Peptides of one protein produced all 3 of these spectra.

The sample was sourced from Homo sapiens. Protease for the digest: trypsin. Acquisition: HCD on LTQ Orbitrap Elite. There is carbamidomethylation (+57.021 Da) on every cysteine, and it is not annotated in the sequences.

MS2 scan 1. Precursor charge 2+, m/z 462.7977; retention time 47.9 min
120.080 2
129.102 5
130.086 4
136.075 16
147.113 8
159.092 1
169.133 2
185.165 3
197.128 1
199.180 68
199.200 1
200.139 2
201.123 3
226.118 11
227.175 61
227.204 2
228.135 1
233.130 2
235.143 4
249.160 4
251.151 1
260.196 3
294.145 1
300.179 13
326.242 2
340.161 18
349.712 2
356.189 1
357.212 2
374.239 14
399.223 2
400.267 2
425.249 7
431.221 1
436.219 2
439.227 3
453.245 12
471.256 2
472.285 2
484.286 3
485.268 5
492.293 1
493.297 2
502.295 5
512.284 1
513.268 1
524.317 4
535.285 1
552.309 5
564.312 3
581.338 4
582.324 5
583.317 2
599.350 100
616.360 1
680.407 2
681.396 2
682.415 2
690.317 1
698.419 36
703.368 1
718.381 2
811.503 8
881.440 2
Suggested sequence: ILVPQNLK - very high, 99%
Marked peaks: 129.102 = y1-H2O, 130.086 = y1-NH3, 147.113 = y1, 169.133 = int. VP-CO, 197.128 = int. VP, 199.180 = a2, 200.139 = int. NL-CO, 226.118 = int. PQ, 227.175 = b2, 228.135 = int. NL, 260.196 = y2, 300.179 = y5 2+, 326.242 = b3, 340.161 = int. PQN, 349.712 = y6 2+, 356.189 = int. QNL, 357.212 = y3-NH3, 374.239 = y3, 439.227 = int. VPQN, 453.245 = int. PQNL, 484.286 = y4-H2O, 485.268 = y4-NH3, 502.295 = y4, 582.324 = y5-NH3, 599.350 = y5, 681.396 = y6-NH3, 698.419 = y6, 811.503 = y7

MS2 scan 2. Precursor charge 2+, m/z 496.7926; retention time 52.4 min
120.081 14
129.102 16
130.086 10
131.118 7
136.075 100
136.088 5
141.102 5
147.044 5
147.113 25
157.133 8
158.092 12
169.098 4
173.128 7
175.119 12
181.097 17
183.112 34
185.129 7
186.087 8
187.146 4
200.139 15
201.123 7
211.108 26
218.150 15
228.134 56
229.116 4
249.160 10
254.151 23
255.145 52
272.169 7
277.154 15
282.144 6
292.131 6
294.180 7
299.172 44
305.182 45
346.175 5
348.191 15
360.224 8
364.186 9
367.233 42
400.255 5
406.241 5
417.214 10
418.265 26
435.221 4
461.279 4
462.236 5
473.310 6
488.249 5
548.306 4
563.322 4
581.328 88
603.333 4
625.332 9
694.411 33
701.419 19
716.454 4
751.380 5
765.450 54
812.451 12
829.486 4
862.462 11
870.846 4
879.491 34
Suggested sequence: LNAIYLSAK - very high, 99%
Marked peaks: 129.102 = y1-H2O, 130.086 = y1-NH3, 136.075 = imm(Y), 147.113 = y1, 157.133 = int. AI-CO, 158.092 = int. NA-CO, 185.129 = int. AI, 186.087 = int. NA, 200.139 = a2, 201.123 = y2-NH3, 211.108 = b2-NH3, 218.150 = y2, 228.134 = b2, 249.160 = int. IY-CO, 277.154 = int. IY, 282.144 = b3-NH3, 299.172 = b3, 305.182 = y3, 346.175 = int. YLS-H2O, 348.191 = int. AIY, 364.186 = int. YLS, 400.255 = y4-H2O, 418.265 = y4, 435.221 = int. YLSA, 462.236 = int. NAIY, 563.322 = y5-H2O, 581.328 = y5, 694.411 = y6, 765.450 = y7, 862.462 = y8-NH3, 879.491 = y8

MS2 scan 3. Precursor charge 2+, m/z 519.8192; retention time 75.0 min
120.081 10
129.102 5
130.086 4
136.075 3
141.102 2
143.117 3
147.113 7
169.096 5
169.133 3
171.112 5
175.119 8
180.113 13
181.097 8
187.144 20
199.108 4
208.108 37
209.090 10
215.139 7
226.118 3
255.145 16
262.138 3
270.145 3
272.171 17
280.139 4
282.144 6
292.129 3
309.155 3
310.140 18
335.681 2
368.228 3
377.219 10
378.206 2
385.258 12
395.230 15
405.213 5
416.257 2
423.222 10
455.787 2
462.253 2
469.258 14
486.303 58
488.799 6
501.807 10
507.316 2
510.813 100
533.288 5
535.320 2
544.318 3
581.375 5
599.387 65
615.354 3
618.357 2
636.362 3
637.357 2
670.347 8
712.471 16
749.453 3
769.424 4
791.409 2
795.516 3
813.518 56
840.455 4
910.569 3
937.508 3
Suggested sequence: QPTLLTLPR - very high, 99%
Marked peaks: 171.112 = int. PT-CO, 175.119 = y1, 181.097 = int. PT-H2O, 187.144 = int. TL-CO, 199.108 = int. PT, 208.108 = b2-H2O, 209.090 = b2-NH3, 215.139 = int. TL, 226.118 = b2, 255.145 = y2-NH3, 272.171 = y2, 309.155 = b3-H2O, 310.140 = b3-NH3, 368.228 = y3-NH3, 385.258 = y3, 423.222 = b4-NH3, 455.787 = y8 2+, 486.303 = y4, 510.813 = precursor-H2O 2+, 535.320 = b5-H2O, 581.375 = y5-H2O, 599.387 = y5, 637.357 = b6-NH3, 712.471 = y6, 749.453 = b7-H2O, 813.518 = y7, 910.569 = y8

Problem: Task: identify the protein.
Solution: Plasma protease C1 inhibitor (SERPING1, P05155).

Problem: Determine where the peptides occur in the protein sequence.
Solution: LNAIYLSAK (290-298), ILVPQNLK (357-364), QPTLLTLPR (392-400).

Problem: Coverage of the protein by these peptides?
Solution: Of 500 residues, they cover 26 (5%).